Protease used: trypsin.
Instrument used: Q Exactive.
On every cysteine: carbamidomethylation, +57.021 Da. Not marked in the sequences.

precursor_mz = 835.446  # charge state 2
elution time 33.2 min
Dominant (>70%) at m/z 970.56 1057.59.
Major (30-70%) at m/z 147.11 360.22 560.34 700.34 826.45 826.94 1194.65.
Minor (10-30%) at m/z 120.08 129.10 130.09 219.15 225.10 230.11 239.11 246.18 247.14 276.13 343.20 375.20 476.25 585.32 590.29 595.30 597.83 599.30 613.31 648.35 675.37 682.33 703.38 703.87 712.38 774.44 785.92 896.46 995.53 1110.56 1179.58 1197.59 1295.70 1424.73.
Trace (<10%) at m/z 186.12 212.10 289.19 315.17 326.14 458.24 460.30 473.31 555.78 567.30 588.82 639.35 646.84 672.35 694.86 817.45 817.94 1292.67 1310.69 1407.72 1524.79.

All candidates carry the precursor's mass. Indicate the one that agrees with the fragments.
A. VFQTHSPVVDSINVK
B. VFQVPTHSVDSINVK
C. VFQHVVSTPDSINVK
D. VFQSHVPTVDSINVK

Option A, VFQTHSPVVDSINVK.

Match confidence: 99%
Fragment ions: 120.08 -> imm. F, 129.10 -> y_1-H2O, 130.09 -> y_1-NH3, 147.11 -> y_1, 212.10 -> int. QT-H2O, 219.15 -> a_2, 225.10 -> int. HS, 230.11 -> int. QT, 239.11 -> int. TH, 246.18 -> y_2, 247.14 -> b_2, 276.13 -> int. FQ, 315.17 -> int. SIN, 326.14 -> int. THS, 343.20 -> y_3-NH3, 360.22 -> y_3, 375.20 -> b_3, 458.24 -> b_4-H2O, 473.31 -> y_4, 476.25 -> b_4, 555.78 -> b_10(2+), 560.34 -> y_5, 585.32 -> a_5, 588.82 -> y_11-H2O(2+), 590.29 -> b_11-H2O(2+), 595.30 -> b_5-H2O, 597.83 -> y_11(2+), 599.30 -> b_11(2+), 613.31 -> b_5, 639.35 -> y_12-H2O(2+), 646.84 -> b_12-H2O(2+), 648.35 -> y_12(2+), 672.35 -> a_6, 675.37 -> y_6, 682.33 -> b_6-H2O, 700.34 -> b_6, 703.38 -> y_13-H2O(2+), 703.87 -> y_13-H2O(2+) iso1, 712.38 -> y_13(2+), 774.44 -> y_7, 785.92 -> y_14(2+), 826.45 -> parent-H2O(2+), 826.94 -> parent-H2O(2+) iso1, 896.46 -> b_8, 970.56 -> y_9, 995.53 -> b_9, 1057.59 -> y_10, 1110.56 -> b_10, 1179.58 -> b_11-H2O, 1194.65 -> y_11, 1197.59 -> b_11, 1292.67 -> b_12-H2O, 1295.70 -> y_12, 1424.73 -> b_13